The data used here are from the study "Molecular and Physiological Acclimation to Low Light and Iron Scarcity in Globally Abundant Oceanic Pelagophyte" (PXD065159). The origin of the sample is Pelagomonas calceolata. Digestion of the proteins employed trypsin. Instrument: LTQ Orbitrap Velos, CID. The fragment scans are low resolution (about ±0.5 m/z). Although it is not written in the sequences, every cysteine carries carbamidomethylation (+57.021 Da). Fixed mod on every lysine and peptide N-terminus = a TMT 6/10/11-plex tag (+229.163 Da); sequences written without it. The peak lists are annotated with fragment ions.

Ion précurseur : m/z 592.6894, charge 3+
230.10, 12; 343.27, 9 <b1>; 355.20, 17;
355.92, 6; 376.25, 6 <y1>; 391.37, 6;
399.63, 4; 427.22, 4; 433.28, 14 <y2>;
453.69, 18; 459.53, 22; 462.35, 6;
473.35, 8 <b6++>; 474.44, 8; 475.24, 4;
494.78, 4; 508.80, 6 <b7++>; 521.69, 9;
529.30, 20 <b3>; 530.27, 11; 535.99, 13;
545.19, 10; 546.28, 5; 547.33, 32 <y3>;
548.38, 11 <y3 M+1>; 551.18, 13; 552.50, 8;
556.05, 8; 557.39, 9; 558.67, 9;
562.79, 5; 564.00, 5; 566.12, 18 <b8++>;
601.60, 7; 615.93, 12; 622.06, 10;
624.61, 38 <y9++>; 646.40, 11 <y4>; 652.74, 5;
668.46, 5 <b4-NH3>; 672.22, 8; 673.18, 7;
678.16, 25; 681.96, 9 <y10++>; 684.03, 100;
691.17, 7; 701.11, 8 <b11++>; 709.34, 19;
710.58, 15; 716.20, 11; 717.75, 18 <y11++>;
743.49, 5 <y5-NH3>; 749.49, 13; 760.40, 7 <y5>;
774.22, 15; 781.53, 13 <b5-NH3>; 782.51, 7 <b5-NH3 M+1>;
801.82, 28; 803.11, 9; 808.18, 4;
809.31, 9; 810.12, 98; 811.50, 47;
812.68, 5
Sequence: LADRLFANVNGK
Confidence: 0.99
Molecular formula: C74[13C]8H136N20[15N]2O21
Monoisotopic mass: 1775.0459 Da
Error: +0.2 ppm
Bond coverage: 9 of 11
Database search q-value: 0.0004
Organism: Pelagomonas calceolata
Order taken from the database: R4-F6